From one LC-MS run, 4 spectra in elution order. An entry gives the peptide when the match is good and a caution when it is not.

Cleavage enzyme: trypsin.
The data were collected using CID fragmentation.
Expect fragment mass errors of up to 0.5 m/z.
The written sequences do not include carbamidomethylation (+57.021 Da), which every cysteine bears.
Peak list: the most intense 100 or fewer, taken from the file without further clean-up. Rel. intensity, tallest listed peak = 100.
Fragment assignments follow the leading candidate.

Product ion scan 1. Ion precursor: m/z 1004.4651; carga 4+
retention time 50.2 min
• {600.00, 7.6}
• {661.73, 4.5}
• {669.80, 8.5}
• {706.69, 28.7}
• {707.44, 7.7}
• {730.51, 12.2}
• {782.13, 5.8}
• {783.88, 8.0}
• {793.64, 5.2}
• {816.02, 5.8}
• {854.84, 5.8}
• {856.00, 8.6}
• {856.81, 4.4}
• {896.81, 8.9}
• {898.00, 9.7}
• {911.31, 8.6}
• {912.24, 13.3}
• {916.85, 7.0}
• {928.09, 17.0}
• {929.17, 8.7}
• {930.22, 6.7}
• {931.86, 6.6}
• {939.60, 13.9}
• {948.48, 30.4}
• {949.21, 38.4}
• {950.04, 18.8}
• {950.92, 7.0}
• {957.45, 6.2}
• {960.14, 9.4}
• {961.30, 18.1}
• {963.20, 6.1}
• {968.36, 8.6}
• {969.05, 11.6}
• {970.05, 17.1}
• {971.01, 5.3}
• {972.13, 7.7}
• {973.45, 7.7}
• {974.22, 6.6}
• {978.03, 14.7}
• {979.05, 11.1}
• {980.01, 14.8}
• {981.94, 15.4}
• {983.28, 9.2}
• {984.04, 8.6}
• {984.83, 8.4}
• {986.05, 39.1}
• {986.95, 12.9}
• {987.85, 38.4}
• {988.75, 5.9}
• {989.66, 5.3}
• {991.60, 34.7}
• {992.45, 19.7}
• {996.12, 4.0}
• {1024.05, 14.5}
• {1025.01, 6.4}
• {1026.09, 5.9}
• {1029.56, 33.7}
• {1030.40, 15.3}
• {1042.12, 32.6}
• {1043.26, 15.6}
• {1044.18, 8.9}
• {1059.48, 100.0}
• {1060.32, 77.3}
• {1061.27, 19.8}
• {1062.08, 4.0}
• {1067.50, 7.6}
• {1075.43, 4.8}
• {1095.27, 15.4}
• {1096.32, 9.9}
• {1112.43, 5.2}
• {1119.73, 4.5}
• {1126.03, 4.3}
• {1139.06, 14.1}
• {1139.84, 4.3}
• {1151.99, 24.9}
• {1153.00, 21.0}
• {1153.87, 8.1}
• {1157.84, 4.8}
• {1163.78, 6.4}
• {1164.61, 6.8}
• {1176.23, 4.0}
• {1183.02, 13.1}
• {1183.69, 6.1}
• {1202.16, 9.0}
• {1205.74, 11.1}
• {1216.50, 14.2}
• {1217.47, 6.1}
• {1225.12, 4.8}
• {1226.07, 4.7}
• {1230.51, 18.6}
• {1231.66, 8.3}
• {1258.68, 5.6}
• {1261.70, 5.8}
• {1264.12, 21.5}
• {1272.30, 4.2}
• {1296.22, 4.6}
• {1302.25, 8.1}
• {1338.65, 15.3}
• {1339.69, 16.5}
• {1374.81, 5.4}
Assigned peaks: 1176.23 y10+, 1059.48 y19++, 706.69 y19+++, 1095.27 y20++ +A, 1151.99 y21++ +N, 1216.50 y22++ +E, 991.60 y27+++, 1029.56 y28+++ +N, 600.00 b6+, 928.09 b9+ +SQL, 1042.12 b10+ +N, 949.21 b18++, 929.17 b9+ iso1, 1043.26 b10+ iso1
Top candidate: QAEAAESQLNPQADEENAPQVNSSVETETNKDLEEAK with an M+1 precursor [75%]

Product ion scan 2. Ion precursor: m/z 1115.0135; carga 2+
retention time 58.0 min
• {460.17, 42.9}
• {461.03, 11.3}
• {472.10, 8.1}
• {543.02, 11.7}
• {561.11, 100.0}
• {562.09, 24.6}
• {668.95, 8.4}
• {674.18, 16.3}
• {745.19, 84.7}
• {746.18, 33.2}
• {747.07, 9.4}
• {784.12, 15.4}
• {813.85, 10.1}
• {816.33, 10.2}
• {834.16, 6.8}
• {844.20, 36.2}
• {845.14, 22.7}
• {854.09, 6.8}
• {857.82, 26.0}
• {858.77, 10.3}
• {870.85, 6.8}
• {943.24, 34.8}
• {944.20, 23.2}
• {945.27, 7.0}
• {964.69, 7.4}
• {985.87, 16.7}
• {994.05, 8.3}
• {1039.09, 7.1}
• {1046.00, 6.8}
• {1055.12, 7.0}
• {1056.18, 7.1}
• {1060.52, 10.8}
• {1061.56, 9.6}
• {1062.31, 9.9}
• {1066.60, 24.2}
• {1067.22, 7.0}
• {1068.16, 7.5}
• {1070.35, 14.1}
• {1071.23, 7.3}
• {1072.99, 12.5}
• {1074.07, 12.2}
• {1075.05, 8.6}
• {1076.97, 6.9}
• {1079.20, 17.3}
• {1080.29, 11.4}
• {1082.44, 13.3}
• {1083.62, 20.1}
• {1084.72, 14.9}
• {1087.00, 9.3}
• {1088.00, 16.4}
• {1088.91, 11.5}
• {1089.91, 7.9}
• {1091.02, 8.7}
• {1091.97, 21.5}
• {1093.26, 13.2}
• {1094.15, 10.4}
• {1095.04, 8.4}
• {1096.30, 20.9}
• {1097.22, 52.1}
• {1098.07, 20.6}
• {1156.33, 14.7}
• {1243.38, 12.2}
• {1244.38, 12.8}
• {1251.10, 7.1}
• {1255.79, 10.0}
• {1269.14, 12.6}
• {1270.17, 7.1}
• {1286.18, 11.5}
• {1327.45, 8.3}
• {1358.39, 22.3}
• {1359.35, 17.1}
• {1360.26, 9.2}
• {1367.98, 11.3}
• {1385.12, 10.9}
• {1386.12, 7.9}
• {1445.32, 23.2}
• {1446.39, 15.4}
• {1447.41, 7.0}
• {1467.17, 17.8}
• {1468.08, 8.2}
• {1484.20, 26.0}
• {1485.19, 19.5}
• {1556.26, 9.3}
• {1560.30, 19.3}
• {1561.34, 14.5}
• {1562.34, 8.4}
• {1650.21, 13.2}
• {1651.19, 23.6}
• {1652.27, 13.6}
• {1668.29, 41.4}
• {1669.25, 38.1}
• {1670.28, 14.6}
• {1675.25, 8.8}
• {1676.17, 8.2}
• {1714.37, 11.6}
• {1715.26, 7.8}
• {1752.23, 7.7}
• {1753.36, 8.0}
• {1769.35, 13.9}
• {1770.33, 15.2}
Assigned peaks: 460.17 y4+, 561.11 y5+ +T, 674.18 y6+ +I, 745.19 y7+ +A, 844.20 y8+ +V, 943.24 y9+ +V, 1156.33 y11+ +NV, 1243.38 y12+ +S, 1358.39 y13+ +N[+0.9840], 1445.32 y14+ +S, 1560.30 y15+ +D, 668.95 b5+, 784.12 b6+ +D, 870.85 b7+ +S, 985.87 b8+ +N[+0.9840], 1072.99 b9+ +S, 1286.18 b11+ +NV, 1385.12 b12+ +V, 1484.20 b13+ +V, 1668.29 b15+ +AI, 1769.35 b16+ +T, 543.02 y5-H2O+, 1055.12 b9-H2O+, 1056.18 b9-NH3+, 1269.14 b11-NH3+, 461.03 y4+ iso1, 562.09 y5+ iso1, 746.18 y7+ iso1, 845.14 y8+ iso1, 944.20 y9+ iso1, 1270.17 b11-NH3+ iso1, 1359.35 y13+ iso1, 1386.12 b12+ iso1, 1446.39 y14+ iso1, 1485.19 b13+ iso1, 1561.34 y15+ iso1, 1669.25 b15+ iso1, 1770.33 b16+ iso1
Top candidate: YEDNFDSN[+0.9840]SNVVVAITPTDK [90%]
Bond coverage: 11 of 19

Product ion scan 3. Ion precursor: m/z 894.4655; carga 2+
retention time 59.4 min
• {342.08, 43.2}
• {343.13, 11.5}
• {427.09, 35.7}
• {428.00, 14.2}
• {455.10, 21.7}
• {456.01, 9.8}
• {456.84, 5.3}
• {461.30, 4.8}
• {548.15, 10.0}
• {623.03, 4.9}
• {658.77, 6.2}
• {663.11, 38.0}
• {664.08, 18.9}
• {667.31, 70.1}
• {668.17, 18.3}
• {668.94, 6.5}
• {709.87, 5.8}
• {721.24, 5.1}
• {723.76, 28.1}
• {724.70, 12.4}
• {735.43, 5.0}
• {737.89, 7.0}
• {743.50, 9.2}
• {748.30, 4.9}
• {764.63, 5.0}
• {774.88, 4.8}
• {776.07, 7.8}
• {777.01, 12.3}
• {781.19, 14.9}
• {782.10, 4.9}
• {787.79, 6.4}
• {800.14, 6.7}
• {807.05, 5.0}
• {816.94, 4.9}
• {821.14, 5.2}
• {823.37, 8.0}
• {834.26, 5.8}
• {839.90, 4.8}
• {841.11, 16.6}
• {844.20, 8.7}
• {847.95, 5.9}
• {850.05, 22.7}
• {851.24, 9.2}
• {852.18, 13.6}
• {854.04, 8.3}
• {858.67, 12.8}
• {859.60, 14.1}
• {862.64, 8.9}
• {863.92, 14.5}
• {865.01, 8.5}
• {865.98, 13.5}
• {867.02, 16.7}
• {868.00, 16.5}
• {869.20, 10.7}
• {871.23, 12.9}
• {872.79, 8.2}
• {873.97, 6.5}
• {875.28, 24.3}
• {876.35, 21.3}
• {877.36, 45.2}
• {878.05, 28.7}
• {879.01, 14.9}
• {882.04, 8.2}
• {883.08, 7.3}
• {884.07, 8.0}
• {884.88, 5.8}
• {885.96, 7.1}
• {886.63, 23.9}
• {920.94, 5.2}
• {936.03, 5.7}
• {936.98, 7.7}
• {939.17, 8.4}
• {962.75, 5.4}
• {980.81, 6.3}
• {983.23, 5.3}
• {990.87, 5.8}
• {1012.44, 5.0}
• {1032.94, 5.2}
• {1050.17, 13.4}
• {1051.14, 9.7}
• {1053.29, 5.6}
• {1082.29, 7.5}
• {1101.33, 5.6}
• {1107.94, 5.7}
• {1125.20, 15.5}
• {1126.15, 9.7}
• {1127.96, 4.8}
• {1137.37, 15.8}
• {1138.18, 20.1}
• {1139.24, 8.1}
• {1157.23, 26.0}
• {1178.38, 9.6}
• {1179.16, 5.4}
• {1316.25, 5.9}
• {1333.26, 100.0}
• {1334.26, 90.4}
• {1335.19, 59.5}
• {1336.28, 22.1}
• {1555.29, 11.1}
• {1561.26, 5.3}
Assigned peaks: 548.15 y5+, 663.11 y6+ +N[+0.9840], 1050.17 y9+ +NCL, 1137.37 y10+ +S, 667.31 y12++ +PV, 723.76 y13++ +I, 781.19 y14++ +D, 342.08 b3+ +LID, 455.10 b4+ +I, 852.18 b8+, 1012.44 b9+ +C, 834.26 b8-H2O+, 427.09 a4+, 664.08 y6+ iso1, 1051.14 y9+ iso1
Top candidate: LIDIPVSNCLN[+0.9840]SNISK [85%] or LIDIPVSNCLNSN[+0.9840]ISK [10%]
Bond coverage: 9 of 15

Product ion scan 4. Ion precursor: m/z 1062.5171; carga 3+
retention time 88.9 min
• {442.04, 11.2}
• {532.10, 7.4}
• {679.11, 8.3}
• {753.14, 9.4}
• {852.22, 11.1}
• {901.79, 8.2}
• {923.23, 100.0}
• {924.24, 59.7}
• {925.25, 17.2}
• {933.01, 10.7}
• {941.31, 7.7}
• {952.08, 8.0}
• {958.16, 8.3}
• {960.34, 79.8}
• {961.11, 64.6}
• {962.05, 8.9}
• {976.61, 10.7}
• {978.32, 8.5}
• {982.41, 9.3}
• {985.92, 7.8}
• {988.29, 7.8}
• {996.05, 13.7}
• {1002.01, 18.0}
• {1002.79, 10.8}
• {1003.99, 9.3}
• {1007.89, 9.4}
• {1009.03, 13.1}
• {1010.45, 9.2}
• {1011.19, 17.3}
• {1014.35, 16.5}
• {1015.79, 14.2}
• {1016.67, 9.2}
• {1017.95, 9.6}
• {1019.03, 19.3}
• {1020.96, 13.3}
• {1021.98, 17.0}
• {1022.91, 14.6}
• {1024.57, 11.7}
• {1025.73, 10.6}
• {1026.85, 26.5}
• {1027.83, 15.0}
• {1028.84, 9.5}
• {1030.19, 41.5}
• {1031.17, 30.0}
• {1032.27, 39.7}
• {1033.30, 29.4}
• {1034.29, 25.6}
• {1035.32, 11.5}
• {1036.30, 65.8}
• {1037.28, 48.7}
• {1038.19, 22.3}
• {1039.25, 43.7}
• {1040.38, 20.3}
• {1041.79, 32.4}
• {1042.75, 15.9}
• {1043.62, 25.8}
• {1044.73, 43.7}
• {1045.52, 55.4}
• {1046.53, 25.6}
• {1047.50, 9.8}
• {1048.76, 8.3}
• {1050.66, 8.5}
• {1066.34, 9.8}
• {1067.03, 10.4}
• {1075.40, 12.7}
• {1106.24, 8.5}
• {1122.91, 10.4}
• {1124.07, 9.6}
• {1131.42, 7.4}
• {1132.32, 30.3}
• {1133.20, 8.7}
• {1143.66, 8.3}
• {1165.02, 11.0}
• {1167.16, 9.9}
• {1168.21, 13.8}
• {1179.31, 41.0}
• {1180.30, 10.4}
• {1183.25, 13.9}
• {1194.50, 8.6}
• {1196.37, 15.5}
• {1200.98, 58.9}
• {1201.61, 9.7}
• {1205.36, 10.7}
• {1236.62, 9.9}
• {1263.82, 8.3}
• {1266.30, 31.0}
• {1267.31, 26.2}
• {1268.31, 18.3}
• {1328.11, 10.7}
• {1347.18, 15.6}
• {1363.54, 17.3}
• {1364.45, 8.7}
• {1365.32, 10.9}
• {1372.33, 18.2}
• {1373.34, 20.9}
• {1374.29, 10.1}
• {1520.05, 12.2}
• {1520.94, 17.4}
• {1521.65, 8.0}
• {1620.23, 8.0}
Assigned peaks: 532.10 y5+, 679.11 y6+ +F, 923.23 y8+ +PF, 1036.30 y9+ +L, 1372.33 y24++, 442.04 b5+, 753.14 b8+ +PDV, 852.22 b9+ +V, 960.34 b18++, 1075.40 b20++ +TE, 1132.32 b21++ +L, 1520.05 b28++, 1373.34 b13-H2O+, 1266.30 y11+ or y22++, 924.24 y8+ iso1, 1037.28 y9+ iso1, 1374.29 b13-H2O+ iso1
Top candidate: GLN[+0.9840]GVPDVVECSYVESNVTELPFFASQVK [65%]